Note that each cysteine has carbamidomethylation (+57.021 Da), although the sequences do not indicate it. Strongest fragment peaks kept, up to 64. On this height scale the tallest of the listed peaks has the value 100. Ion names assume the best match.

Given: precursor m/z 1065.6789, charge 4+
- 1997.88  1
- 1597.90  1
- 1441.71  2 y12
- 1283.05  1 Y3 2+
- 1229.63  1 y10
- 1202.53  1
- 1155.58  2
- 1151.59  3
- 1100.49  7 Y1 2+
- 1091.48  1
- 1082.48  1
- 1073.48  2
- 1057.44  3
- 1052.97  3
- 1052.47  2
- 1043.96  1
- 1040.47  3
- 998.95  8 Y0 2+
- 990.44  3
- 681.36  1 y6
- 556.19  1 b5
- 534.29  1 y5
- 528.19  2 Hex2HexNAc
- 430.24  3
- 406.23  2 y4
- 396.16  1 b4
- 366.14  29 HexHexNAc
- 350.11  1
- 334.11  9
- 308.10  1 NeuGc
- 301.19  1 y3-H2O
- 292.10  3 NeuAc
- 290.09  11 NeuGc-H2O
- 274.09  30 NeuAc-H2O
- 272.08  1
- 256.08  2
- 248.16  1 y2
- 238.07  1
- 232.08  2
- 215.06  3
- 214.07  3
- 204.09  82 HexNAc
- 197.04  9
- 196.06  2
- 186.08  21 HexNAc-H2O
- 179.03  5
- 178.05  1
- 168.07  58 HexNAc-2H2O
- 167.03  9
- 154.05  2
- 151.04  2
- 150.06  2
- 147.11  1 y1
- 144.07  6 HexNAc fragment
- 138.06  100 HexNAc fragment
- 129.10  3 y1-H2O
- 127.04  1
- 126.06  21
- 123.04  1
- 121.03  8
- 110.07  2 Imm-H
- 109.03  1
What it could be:
- N(+2261.79)GSHCPDKFCLFQSATK as its M+1 isotope, 90%
Elemental formula: C171H268N32O89S2
Monoisotopic mass: 4257.6870 Da
Share of listed intensity explained: 76%
Backbone bonds with an ion: 8 of 16
Precursor neutral mass: 4258.686 Da (M+1 peak)
Residues the ladder does not order: N1-H4, P6-D7, K8-L11, S14-A15

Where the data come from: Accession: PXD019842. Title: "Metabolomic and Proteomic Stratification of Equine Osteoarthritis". Species: Equus caballus. The proteins underwent trypsin digestion. The peptides were measured on Q Exactive.